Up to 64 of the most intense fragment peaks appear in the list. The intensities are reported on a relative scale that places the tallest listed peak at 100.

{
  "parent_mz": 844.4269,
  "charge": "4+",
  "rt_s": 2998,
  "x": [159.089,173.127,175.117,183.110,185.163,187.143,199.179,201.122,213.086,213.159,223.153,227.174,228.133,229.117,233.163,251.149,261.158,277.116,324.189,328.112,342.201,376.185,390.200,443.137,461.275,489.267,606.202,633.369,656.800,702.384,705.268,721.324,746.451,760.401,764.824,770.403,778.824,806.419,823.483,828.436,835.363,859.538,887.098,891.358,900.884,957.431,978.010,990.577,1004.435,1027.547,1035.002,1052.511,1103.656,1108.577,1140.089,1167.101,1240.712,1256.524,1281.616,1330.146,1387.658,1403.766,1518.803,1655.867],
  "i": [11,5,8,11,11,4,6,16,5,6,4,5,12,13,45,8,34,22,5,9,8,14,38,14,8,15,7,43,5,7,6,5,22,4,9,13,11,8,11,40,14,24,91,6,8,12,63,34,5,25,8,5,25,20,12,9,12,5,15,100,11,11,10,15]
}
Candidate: IFEVLNPDDDYVWIHDYHLMILPTFLR
P(correct): 99%
Mods: none | Theoretical neutral mass: 3373.6846 Da | Precursor mass error: -1.8 ppm | Explained intensity: 81% | Bonds covered: 17 of 26 | Precursor neutral mass: 3373.678 Da | Order not fixed by the main ion series: I1-F2, L5-N6, D8-Y11, W13-I14, P23-L26
Matched peaks: immonium W (159.089), y1 (175.117), VL-28 internal (185.163), IL-28 internal (199.179), EV-28 internal (201.122), PD internal (213.086), VL internal (213.159), IH-28 internal (223.153), IL internal (227.174), LN internal (228.133), EV internal (229.117), a2 (233.163), IH internal (251.149), b2 (261.158), FE internal (277.116), EVL-18 internal (324.189), PDD internal (328.112), EVL internal (342.201), FEV internal (376.185), b3 (390.200), PDDD internal (443.137), a4 (461.275), b4 (489.267), PDDDY internal (606.202), y5 (633.369), y11(2+) (702.384), PDDDYV internal (705.268), y6 (746.451), y13(2+) (828.436), y7 (859.538), y21(3+) (887.098), y15(2+) (978.010), y8 (990.577), y16(2+) (1027.547), y9 (1103.656), y10 (1240.712), y20(2+) (1281.616), y21(2+) (1330.146), y11 (1403.766), y12 (1518.803), y13 (1655.867)

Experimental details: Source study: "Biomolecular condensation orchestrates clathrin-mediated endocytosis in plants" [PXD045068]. Derived from Arabidopsis thaliana. Experimental condition: strain: PSB-D; material: cell suspension culture. The peptides result from digestion with trypsin. Note that the instrument was Q Exactive.